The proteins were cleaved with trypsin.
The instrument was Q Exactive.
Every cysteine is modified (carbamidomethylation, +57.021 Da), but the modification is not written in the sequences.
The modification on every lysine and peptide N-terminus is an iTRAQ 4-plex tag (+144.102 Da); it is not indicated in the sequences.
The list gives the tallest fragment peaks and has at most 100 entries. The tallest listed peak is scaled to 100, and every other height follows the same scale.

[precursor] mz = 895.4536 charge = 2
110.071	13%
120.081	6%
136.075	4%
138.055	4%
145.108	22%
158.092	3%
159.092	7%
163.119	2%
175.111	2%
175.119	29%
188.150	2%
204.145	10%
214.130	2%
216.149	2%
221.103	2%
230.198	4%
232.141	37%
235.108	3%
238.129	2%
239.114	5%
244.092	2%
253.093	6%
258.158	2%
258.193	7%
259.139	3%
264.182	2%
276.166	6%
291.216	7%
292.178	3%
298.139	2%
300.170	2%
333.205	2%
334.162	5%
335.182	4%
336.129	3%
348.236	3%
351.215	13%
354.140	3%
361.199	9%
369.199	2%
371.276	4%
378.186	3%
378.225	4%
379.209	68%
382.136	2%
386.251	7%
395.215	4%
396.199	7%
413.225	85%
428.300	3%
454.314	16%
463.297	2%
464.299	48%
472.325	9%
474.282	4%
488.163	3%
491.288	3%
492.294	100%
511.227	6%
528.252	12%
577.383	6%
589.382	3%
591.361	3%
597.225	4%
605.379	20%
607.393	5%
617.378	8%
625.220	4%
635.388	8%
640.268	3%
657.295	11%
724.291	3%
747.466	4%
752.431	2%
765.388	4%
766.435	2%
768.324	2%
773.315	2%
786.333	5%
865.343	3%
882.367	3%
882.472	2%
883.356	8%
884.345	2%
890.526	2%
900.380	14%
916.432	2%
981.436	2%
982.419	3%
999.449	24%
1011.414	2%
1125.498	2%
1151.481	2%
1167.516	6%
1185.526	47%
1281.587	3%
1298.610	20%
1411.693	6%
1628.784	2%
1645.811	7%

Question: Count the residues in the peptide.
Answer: 13 amino acid residues.

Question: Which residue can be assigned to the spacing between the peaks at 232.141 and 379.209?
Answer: The residue matching the gap of 147.068 is phenylalanine (F), residue mass 147.068.

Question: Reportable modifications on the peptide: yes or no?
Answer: No, nothing to report.

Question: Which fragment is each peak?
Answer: {"immonium H": 110.071, "immonium F": 120.081, "intact tag": 145.108, "y_1-NH3": 158.092, "immonium W": 159.092, "y_1": 175.119, "a_1": 204.145, "internal HT-H2O": 221.103, "b_1": 232.141, "internal HT": 239.114, "internal NE": 244.092, "internal DH": 253.093, "y_2-H2O": 258.158, "y_2-NH3": 259.139, "y_2": 276.166, "internal IW": 300.170, "internal DHT-H2O": 336.129, "a_2": 351.215, "internal DHT": 354.140, "b_2-H2O": 361.199, "b_2": 379.209, "internal EDH": 382.136, "y_3-H2O": 395.215, "y_3-NH3": 396.199, "y_3": 413.225, "a_3": 464.299, "b_3-H2O": 474.282, "internal NEED": 488.163, "b_3": 492.294, "y_4-NH3": 511.227, "y_4": 528.252, "a_4": 577.383, "b_4": 605.379, "y_5-NH3": 640.268, "y_5": 657.295, "y_6-H2O": 768.324, "y_6": 786.333, "y_7-H2O": 882.367, "y_7-NH3": 883.356, "b_6": 890.526, "y_7": 900.380, "y_8-H2O": 981.436, "y_8-NH3": 982.419, "y_8": 999.449, "y_9-H2O": 1167.516, "y_9": 1185.526, "y_10-NH3": 1281.587, "y_10": 1298.610, "y_11": 1411.693}

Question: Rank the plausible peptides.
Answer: SFLIWVNEEDHTR, 0.99

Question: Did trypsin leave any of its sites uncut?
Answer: The peptide contains none.